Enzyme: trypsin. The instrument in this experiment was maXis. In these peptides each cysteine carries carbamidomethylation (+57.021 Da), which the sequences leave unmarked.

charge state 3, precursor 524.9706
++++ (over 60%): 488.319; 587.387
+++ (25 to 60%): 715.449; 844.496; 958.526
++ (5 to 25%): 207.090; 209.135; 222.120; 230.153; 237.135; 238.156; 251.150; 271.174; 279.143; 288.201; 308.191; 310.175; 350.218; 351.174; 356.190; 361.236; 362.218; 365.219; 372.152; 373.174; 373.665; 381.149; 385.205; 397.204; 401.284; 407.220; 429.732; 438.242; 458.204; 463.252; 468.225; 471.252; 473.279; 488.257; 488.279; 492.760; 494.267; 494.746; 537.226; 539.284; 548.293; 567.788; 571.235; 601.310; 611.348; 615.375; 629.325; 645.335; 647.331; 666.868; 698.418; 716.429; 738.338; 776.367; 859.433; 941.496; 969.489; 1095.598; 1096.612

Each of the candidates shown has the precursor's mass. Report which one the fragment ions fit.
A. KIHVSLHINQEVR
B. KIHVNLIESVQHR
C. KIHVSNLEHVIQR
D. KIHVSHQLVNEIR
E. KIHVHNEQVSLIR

It's E: KIHVHNEQVSLIR.

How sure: 0.99
Labelled peaks: int. HV = 237.135, int. IH = 251.150, y2-NH3 = 271.174, y2 = 288.201, b5++ = 308.191, int. IHV = 350.218, b3-H2O = 361.236, b3-NH3 = 362.218, b6++ = 365.219, int. NEQ = 372.152, int. HNE = 381.149, y3 = 401.284, b7++ = 429.732, y8-NH3++ = 471.252, y4 = 488.319, y9-H2O++ = 539.284, y9++ = 548.293, y5 = 587.387, b5 = 615.375, y6-NH3 = 698.418, y6 = 715.449, y7 = 844.496, y8-NH3 = 941.496, y8 = 958.526, b8-NH3 = 969.489, y9 = 1095.598